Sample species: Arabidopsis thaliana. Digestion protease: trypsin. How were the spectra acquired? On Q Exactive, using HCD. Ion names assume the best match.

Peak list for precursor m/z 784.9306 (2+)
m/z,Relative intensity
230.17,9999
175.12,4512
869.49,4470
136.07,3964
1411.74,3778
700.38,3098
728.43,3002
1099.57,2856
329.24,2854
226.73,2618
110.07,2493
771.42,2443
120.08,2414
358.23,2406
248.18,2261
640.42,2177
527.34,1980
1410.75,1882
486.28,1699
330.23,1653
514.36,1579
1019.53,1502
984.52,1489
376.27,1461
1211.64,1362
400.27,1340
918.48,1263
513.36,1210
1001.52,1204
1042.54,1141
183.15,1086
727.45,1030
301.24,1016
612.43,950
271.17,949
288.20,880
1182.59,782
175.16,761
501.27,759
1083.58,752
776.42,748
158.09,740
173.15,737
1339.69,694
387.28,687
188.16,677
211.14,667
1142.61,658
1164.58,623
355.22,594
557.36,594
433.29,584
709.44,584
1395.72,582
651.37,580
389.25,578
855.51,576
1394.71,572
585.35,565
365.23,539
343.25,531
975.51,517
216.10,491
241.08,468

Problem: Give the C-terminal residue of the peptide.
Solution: Arginine (R)

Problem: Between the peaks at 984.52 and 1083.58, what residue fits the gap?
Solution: The gap is 99.06, which matches valine (V), residue mass 99.07.

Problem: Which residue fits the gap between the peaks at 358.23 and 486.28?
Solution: The two peaks differ by 128.05; this matches glutamine (Q), residue mass 128.06.

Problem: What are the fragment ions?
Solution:
175.12  y1 +R
288.20  y2 +L
651.37  y5 +TYV
869.49  y7 +AF
984.52  y8 +D
1083.58  y9 +V
1211.64  y10 +Q
358.23  b1 +[TMT6plex]-Q
486.28  b2 +Q
585.35  b3 +V
700.38  b4 +D
771.42  b5 +A
918.48  b6 +F
1019.53  b7 +T
1182.59  b8 +Y
158.09  y1-17
271.17  y2-17
1001.52  b7-18
1164.58  b8-18
330.23  a1
557.36  a3
776.42  p-17^2
120.08  imm. F
136.07  imm. Y
230.17  cleaved tag

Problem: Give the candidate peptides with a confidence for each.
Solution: [TMT6plex]-QQVDAFTYVLR
P(correct): 99%

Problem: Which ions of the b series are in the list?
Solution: b1, b2, b3, b4, b5, b6, b7 and b8.

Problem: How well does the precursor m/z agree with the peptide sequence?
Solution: Computed m/z 784.9353, giving -6.0 ppm error.

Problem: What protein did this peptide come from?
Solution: 26S proteasome regulatory subunit RPN13 (RPN13, O48726), residues 248 to 258; the same sequence is also encoded elsewhere (other genes: 3).